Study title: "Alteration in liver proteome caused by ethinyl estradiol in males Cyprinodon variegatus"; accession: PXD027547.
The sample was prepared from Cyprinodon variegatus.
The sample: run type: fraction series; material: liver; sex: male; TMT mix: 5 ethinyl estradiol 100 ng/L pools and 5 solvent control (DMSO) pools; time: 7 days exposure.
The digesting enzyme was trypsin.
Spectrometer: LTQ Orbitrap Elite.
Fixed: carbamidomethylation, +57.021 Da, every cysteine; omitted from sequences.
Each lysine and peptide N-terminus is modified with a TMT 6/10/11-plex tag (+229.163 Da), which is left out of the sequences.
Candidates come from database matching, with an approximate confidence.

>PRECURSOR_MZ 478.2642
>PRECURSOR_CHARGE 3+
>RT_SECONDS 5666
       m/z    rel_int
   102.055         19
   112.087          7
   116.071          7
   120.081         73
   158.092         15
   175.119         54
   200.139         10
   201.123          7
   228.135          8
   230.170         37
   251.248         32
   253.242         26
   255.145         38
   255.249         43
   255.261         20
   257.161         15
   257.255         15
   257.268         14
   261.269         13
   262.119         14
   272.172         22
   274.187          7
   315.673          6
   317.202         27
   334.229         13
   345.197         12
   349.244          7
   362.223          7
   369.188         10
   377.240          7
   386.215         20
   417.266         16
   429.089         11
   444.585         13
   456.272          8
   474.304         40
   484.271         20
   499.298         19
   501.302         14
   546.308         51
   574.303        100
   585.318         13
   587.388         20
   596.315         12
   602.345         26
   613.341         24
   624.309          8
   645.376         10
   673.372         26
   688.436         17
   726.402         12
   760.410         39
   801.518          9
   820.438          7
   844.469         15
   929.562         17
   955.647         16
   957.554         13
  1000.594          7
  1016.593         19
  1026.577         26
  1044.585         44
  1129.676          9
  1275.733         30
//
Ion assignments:
mz,ion
574.303,b3
120.081,imm F
175.119,y1
546.308,a3
760.410,y6
255.145,y2-NH3
230.170,whole tag
317.202,b1
673.372,b4
613.341,y5
272.172,y2
386.215,y3
102.055,imm E
499.298,y4
417.266,a2
158.092,y1-NH3
262.119,internal FN
596.315,y5-NH3
645.376,a4
369.188,y3-NH3
200.139,internal NI-CO
228.135,internal NI
820.438,b5
112.087,imm R-NH3
Assignment: SQEVFNINPR
Match confidence: confident, 99%
Monoisotopic mass: 1431.7673 Da | Mass error: +2.4 ppm | Bonds covered: 8 of 9 | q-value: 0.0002 | Protein: Glutathione S-transferase rho (A0A3Q2D2X7) | Position in protein: 45-54 | Protein's organism: Cyprinodon variegatus
Apparently also in the isolation window: DRELTLSLVR/3 at m/z 477.62, with y2 274.187, y4 474.304, y5 587.388, y6 688.436, y7 801.518, b5 844.469, b6 957.554, b7 1044.585